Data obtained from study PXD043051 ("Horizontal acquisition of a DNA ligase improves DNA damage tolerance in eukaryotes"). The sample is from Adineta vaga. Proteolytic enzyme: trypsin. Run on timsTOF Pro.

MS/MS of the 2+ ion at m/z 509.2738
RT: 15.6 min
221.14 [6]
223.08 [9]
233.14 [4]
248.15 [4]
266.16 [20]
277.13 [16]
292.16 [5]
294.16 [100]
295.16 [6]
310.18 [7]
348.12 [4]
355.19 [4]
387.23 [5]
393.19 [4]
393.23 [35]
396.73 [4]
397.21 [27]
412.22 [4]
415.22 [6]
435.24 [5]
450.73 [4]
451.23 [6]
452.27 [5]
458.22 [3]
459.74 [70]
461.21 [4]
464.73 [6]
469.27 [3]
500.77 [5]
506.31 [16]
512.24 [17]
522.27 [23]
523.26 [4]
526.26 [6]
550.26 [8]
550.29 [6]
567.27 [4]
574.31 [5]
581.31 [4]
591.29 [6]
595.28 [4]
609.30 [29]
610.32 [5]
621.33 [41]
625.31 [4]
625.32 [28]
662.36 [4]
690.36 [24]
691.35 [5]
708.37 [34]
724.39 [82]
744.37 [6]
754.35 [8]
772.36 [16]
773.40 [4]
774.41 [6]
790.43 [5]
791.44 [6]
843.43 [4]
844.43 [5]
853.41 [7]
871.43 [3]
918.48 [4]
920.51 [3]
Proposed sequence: VH[+57.0215]VIDSYK (confidence 90%)
Chemical formula: C46H72N12O14; Theoretical neutral mass: 1016.5291 Da; Explained intensity: 68%; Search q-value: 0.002; Source protein: Uncharacterized protein (EDS130_LOCUS14141, A0A814FNX1); Precursor neutral mass: 1016.533 Da
Assigned peaks: 266.16 -> a2 | 294.16 -> b2 | 310.18 -> y2 | 393.23 -> b3 | 397.21 -> y3 | 415.22 -> internal-VIDS | 450.73 -> y7-H2O(2+) | 459.74 -> y7(2+) | 506.31 -> b4 | 512.24 -> y4 | 522.27 -> internal-H[+57.0215]VID | 621.33 -> b5 | 625.32 -> y5 | 690.36 -> b6-H2O | 708.37 -> b6 | 724.39 -> y6 | 853.41 -> b7-H2O | 871.43 -> b7 | 918.48 -> y7